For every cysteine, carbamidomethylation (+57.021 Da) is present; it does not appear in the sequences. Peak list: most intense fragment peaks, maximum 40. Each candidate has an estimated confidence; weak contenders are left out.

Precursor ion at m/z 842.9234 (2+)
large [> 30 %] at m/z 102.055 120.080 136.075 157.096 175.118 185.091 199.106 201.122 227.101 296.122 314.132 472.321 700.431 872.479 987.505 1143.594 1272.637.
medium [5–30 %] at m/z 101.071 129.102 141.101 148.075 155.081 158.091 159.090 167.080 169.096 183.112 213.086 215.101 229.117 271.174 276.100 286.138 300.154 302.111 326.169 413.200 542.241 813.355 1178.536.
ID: SPEVEGVDGDLDALIR, very high
Calculated mass: 1683.8315 Da
Precursor error: +0.4 ppm
Bond coverage: 9 of 15
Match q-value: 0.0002
Order taken from the database: S1-P2, G6-V7, G9-D10, L11-D12, A13-I15
Peak identities: 102.06 is Imm-E; 157.10 is a(2); 158.09 is y(1)-NH3; 167.08 is b(2)-H2O; 175.12 is y(1); 185.09 is b(2); 199.11 is int PE-CO; 201.12 is int EV-CO; 215.10 is int VD; 227.10 is int PE; 229.12 is int EV; 271.17 is y(2)-NH3; 286.14 is a(3); 296.12 is b(3)-H2O; 300.15 is int LDA; 314.13 is b(3); 326.17 is int PEV; 413.20 is b(4); 472.32 is y(4); 542.24 is b(5); 700.43 is y(6); 813.36 is b(8); 872.48 is y(8); 987.51 is y(9); 1143.59 is y(11); 1272.64 is y(12)

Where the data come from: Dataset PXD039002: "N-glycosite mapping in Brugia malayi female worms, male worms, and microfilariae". Material from Brugia malayi was analysed. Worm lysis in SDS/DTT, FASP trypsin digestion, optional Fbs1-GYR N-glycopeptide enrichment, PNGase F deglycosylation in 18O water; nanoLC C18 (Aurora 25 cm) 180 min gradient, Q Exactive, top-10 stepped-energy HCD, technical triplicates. Sample details: material: microfilariae; time: microfilariae; treatment: PNGase F deglycosylation in 18O water; extract: total tryptic peptides (no enrichment). Digest: trypsin. The mass spectrometer used was Q Exactive, with HCD as the fragmentation method.